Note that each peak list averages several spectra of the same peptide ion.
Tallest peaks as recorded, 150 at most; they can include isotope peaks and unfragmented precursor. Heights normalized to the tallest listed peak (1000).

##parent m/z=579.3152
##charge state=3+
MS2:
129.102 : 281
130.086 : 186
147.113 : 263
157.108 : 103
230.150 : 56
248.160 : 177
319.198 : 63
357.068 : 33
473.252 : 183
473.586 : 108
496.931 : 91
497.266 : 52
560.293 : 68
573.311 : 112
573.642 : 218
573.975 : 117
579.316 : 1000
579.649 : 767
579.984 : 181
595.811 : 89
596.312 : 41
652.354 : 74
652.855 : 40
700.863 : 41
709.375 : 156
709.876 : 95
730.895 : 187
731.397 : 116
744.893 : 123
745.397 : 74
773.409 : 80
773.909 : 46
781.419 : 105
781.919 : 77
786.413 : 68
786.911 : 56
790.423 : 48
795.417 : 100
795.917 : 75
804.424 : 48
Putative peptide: RPVTGNNRSHALNATK (90%)
Calculated mass: 1734.9238 Da | Explained intensity: 82% | Bond coverage: 7 of 15 | Taxon: Escherichia coli | Order taken from the database: P2-H10
Fragment assignments:
* 129.102 = y1-H2O
* 130.086 = y1-NH3
* 147.113 = y1
* 230.150 = y2-H2O
* 248.160 = y2
* 319.198 = y3
* 560.293 = b10^2
* 573.311 = parent-H2O^3
* 573.642 = parent-NH3^3
* 573.975 = parent-NH3^3 13C
* 579.316 = parent^3
* 579.649 = parent^3 13C
* 579.984 = parent^3 13C2
* 595.811 = b11^2
* 596.312 = b11^2 13C
* 652.354 = b12^2
* 652.855 = b12^2 13C
* 700.863 = b13-NH3^2
* 709.375 = b13^2
* 709.876 = b13^2 13C
* 744.893 = b14^2
* 745.397 = b14^2 13C
* 781.419 = y15-H2O^2
* 781.919 = y15-H2O^2 13C
* 786.413 = b15-H2O^2
* 786.911 = b15-H2O^2 13C
* 790.423 = y15^2
* 795.417 = b15^2
* 795.917 = b15^2 13C

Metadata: The sample is from Escherichia coli. The technique used to fragment the peptides was HCD.